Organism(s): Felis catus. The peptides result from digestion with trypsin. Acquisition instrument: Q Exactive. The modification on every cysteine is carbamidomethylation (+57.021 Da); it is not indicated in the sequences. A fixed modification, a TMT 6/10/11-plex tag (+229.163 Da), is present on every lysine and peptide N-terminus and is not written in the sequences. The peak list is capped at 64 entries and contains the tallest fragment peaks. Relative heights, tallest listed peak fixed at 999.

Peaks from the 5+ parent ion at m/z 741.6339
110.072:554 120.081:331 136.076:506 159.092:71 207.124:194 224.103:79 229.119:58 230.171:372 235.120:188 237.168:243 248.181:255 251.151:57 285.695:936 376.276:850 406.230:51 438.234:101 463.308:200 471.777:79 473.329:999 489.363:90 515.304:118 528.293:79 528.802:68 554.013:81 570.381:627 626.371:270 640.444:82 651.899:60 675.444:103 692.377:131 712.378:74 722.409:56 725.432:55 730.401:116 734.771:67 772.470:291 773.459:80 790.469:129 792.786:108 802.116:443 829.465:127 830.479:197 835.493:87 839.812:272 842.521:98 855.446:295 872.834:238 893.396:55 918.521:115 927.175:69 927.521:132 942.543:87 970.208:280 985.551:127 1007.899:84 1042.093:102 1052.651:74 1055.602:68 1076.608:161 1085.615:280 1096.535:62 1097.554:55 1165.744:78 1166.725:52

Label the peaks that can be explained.
| m/z | ion |
|---|---|
| 110.072 | H immonium |
| 136.076 | Y immonium |
| 207.124 | internal-PH-CO |
| 230.171 | intact tag |
| 235.120 | internal-PH |
| 237.168 | y2++ |
| 251.151 | internal-HL |
| 285.695 | y3++ |
| 376.276 | y1+ |
| 473.329 | y2+ |
| 515.304 | b3+ |
| 570.381 | y3+ |
| 712.378 | b5-H2O+ |
| 730.401 | b5+ |
| 772.470 | b10++ |
| 802.116 | b18+++ |
| 829.465 | b6+ |
| 839.812 | b19+++ |
| 872.834 | b20+++ |
| 942.543 | b7+ |
| 970.208 | b22+++ |
| 985.551 | b14++ |
| 1007.899 | b23+++ |
| 1042.093 | b15++ |
| 1076.608 | b16-H2O++ |
| 1085.615 | b16++ |

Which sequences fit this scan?
- AVDQSVLLMKPEAELSPHLVYELLPPK	99%

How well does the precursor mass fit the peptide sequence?
The deviation from the calculated m/z of 741.6321 is +2.4 ppm.